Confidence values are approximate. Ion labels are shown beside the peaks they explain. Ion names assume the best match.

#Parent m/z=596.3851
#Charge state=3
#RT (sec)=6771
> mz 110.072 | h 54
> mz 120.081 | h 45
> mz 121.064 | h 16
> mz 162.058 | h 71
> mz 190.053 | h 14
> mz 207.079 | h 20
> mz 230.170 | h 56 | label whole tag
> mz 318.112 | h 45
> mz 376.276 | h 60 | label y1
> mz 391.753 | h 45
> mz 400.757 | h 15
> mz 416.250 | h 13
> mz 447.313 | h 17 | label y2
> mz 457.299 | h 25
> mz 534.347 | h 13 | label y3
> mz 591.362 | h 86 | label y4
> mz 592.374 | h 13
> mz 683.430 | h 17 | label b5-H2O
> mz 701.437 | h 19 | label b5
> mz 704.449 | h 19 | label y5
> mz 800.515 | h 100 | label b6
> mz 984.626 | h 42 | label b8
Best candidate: (+229.16)-LVTGTVLAVLGSAK(+229.16)
Estimated probability: 0.99
PTMs: a TMT 6/10/11-plex tag on the N-terminus and a TMT 6/10/11-plex tag on K14 | Formula: C76[13C]8H149N17[15N]2O22 | Calculated mass: 1786.1334 Da | Precursor error: +0.1 ppm | Organism: Mus musculus | Measured neutral mass: 1786.133 Da | Order not shown by the fragments: L1-T5, L7-A8

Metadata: Derived from Mus musculus. FACS-sorted Lin- Sca1- Kit+ cells; RIPA lysis, methanol-chloroform precipitation, TCEP/iodoacetamide, trypsin; TMT 6-plex labelling, offline C18 reversed-phase fractionation into 10 pools; nanoLC C18, Q Exactive Plus, top-20 DDA HCD. Recorded for this sample: material: bone marrow myeloid progenitor cells (Lineage- Sca1- Kit+); genotypes mixed: control (Elp3 floxed) and Elp3-deficient (Elp3 floxed vav-iCre), 3 each. Digestion was done with trypsin.